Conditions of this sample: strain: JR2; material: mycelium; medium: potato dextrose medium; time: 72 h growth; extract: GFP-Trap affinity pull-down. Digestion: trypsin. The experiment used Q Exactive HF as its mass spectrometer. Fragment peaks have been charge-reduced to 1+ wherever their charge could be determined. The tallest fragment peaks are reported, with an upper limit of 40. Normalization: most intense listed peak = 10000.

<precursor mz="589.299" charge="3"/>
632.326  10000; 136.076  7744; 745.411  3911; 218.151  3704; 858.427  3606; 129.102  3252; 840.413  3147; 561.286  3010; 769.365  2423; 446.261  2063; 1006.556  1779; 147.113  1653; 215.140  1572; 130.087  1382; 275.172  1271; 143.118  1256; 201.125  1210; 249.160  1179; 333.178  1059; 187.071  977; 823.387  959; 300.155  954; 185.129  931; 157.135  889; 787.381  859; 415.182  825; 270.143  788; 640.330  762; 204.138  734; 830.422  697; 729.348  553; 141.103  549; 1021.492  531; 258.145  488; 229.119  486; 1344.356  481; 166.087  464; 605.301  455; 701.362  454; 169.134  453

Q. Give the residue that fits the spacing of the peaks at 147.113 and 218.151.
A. Between the peaks lies a gap of 71.038, matching alanine (A), for which the residue mass is 71.037.

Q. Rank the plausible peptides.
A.
1) (+57.02)-ELTKEEAYIADLDAK (prob. 0.85)
2) E(+57.02)LTKEEAYIADLDAK (prob. 0.05)
Same sequence; the site is what is uncertain.

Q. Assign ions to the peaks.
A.
y1-H2O: 129.102
y1-NH3: 130.087
Y immonium: 136.076
y1: 147.113
int(IA-CO): 157.135
int(IA): 185.129
b1: 187.071
y2-NH3: 201.125
int(LT): 215.140
y2: 218.151
int(DL): 229.119
int(KE): 258.145
b2: 300.155
y3: 333.178
int(ADLD): 415.182
y4: 446.261
y5: 561.286
y6: 632.326
b5-H2O: 640.330
y7: 745.411
b6-H2O: 769.365
b6: 787.381
a7: 830.422
b7-H2O: 840.413
b7: 858.427
b8: 1021.492